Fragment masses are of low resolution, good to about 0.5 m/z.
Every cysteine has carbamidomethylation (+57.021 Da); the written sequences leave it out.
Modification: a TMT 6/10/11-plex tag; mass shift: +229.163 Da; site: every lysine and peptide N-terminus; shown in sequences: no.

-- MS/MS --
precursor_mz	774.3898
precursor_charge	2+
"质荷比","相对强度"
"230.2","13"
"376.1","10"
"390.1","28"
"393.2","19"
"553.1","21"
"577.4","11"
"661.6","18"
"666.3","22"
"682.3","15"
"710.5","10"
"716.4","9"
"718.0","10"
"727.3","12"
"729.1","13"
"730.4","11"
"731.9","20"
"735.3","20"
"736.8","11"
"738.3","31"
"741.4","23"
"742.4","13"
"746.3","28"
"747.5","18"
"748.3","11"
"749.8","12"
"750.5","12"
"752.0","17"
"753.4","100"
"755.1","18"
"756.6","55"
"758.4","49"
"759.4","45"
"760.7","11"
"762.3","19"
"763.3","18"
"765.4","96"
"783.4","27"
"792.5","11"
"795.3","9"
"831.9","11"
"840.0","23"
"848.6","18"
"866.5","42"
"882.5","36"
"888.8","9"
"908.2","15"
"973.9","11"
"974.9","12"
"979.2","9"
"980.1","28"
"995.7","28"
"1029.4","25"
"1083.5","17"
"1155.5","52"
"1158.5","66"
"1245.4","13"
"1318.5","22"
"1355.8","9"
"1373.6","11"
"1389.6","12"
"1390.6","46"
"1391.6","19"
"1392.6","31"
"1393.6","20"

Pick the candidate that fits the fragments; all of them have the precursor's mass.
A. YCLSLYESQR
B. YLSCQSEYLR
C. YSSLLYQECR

The answer is A, YCLSLYESQR.

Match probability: 0.99
Ions assigned: y3 at 390.1, b1 at 393.2, b2 at 553.1, b3 at 666.3, y5 at 682.3, b4-H2O at 735.3, b4 at 753.4, parent-H2O^2 at 765.4, y6 at 795.3, b5 at 866.5, y7 at 882.5, y8 at 995.7, b6 at 1029.4, y9 at 1155.5, b7 at 1158.5, b8 at 1245.4, b9 at 1373.6